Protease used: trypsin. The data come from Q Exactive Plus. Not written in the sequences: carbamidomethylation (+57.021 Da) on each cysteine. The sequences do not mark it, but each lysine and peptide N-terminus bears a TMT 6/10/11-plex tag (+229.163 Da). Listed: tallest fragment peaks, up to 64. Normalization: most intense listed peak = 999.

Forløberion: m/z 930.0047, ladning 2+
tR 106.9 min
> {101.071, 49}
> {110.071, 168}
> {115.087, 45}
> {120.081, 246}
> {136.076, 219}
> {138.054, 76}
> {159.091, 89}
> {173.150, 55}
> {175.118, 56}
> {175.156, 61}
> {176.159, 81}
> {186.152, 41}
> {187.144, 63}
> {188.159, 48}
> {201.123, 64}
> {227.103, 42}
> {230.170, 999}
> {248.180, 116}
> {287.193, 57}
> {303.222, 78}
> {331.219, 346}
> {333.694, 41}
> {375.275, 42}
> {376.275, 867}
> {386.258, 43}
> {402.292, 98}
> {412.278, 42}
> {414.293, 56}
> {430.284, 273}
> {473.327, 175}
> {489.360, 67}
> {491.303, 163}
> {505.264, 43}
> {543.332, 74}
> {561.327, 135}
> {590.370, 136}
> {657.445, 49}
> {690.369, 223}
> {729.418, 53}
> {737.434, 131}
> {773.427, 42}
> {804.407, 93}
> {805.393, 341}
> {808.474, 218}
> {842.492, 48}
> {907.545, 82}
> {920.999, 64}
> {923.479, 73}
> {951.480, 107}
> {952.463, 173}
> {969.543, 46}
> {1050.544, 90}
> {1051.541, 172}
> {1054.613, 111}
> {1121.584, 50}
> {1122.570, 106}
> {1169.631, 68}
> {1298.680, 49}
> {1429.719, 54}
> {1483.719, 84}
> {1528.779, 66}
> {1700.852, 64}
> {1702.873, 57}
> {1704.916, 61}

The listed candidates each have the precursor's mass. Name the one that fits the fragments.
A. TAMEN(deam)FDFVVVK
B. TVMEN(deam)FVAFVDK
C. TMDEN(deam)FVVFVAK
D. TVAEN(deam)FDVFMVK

B fits best. Matched b and y ions per candidate: 4 for A, 20 for B, 4 for C and 6 for D.

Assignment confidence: confident
Fragment assignments:
imm. F	120.081
cleaved tag	230.170
a1+	303.222
b1+	331.219
y1+	376.275
a2+	402.292
b2-H2O+	412.278
b2+	430.284
y2+	491.303
b3+	561.327
y3+	590.370
b4+	690.369
y4+	737.434
b5+	805.393
y5+	808.474
y6+	907.545
prec-H2O++	920.999
b6+	952.463
b7+	1051.541
y7+	1054.613
b8+	1122.570
y8+	1169.631
y9+	1298.680
y10+	1429.719
b11+	1483.719
y11+	1528.779